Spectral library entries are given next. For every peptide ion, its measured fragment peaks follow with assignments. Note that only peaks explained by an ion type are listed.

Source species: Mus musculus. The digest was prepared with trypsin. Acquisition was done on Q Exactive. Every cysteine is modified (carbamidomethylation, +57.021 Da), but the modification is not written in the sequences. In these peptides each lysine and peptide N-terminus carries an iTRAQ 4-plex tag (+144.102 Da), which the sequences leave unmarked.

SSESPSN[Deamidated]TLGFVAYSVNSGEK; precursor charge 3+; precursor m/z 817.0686
• 120.081:834 = Imm-F
• 136.075:545 = Imm-Y
• 145.108:770 = cleaved tag
• 232.141:157 = b1
• 291.215:1000 = y1
• 477.280:225 = y3
• 535.247:504 = b4
• 564.313:386 = y4
• 678.354:330 = y5
• 777.426:224 = y6
• 834.359:289 = b7
• 864.456:315 = y7
• 917.398:165 = b8-18
• 935.409:275 = b8
• 1027.522:184 = y8
• 1105.517:414 = b10
Match probability: 95%

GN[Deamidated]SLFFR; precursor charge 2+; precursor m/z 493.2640
• 112.087:40 = Imm-R-17
• 120.081:668 = Imm-F
• 145.108:48 = cleaved tag
• 158.092:159 = y1-17
• 173.128:34 = internal SL-28
• 174.134:139 = a1
• 175.119:507 = y1
• 201.123:64 = internal SL
• 202.130:127 = b1
• 261.159:28 = internal LF
• 267.149:125 = internal FF-28
• 295.144:70 = internal FF
• 305.160:305 = y2-17
• 317.157:531 = b2
• 322.187:84 = y2
• 348.191:61 = internal SLF
• 384.194:141 = y6-17^2
• 386.179:60 = b3-18
• 404.189:273 = b3
• 452.229:186 = y3-17
• 469.255:71 = y3
• 484.261:30 = precursor-18^2
• 489.279:136 = a4
• 499.263:166 = b4-18
• 517.274:389 = b4
• 582.340:66 = y4
• 636.347:158 = a5
• 651.361:39 = y5-18
• 652.347:34 = y5-17
• 664.342:196 = b5
• 669.372:1000 = y5
• 766.387:32 = y6-18
• 767.375:71 = y6-17
• 784.399:164 = y6
Match probability: 99%

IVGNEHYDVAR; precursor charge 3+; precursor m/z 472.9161
• 102.055:72 = Imm-E
• 110.071:1000 = Imm-H
• 112.087:42 = Imm-R-17
• 136.076:142 = Imm-Y
• 145.108:308 = cleaved tag
• 158.092:177 = y1-17
• 175.119:754 = y1
• 187.108:49 = internal DV-28
• 215.103:35 = internal DV
• 229.129:128 = y2-17
• 230.198:86 = a1
• 246.156:109 = y2
• 249.098:41 = internal EH-18
• 258.193:193 = b1
• 267.109:41 = internal EH
• 273.135:46 = internal HY-28
• 279.097:91 = internal YD
• 301.130:34 = internal HY
• 328.198:44 = y3-17
• 345.224:526 = y3
• 357.263:97 = b2
• 378.166:55 = internal YDV
• 380.690:132 = y6^2
• 397.717:79 = b6^2
• 414.284:95 = b3
• 416.155:38 = internal HYD
• 443.224:46 = y4-17
• 460.251:417 = y4
• 500.331:68 = a4
• 528.327:419 = b4
• 530.744:56 = y9^2
• 536.763:110 = b8^2
• 623.315:756 = y5
• 629.374:128 = a5
• 657.370:400 = b5
• 760.374:153 = y6
• 1060.482:83 = y9
Match probability: 99%